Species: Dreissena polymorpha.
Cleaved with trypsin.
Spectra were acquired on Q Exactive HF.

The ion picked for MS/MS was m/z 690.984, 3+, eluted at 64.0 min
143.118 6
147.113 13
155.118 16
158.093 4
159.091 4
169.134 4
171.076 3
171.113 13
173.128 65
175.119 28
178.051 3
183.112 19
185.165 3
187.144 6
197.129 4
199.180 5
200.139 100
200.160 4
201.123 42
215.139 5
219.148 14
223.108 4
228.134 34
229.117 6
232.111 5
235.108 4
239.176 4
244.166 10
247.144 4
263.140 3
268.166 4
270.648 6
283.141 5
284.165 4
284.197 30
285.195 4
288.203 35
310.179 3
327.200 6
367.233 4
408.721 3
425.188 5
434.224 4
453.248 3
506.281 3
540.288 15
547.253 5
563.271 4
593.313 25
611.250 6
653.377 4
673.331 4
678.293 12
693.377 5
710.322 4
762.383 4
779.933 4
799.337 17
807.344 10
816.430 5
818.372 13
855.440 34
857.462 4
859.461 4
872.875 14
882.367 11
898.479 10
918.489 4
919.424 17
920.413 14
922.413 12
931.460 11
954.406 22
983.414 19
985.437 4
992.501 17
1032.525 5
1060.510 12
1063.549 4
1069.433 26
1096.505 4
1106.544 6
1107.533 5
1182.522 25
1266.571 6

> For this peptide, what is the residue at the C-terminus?
Arginine (R)

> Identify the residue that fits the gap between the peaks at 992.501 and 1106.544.
Spacing 114.043 -> asparagine (N), residue mass 114.043.

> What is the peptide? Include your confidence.
1. NIVFSEDC[+57.0215]NHYVSSMLR [almost certain]

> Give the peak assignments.
| m/z | ion |
|---|---|
| 158.093 | y1-NH3 |
| 175.119 | y1 |
| 200.139 | a2 |
| 228.134 | b2 |
| 288.203 | y2 |
| 310.179 | b3-NH3 |
| 327.200 | b3 |
| 506.281 | y4 |
| 593.313 | y5 |
| 799.337 | y13++ |
| 855.440 | y7 |
| 872.875 | y14++ |
| 922.413 | y15++ |
| 992.501 | y8 |
| 1106.544 | y9 |
| 1266.571 | y10 |
Another precursor seems to contribute: SILDFEDETGEK, 2+, precursor 691.82. Ions: y1 147.113, b2 201.123, y4 434.224, y5 563.271, y6 678.293, y8 954.406, y9 1069.433, y10 1182.522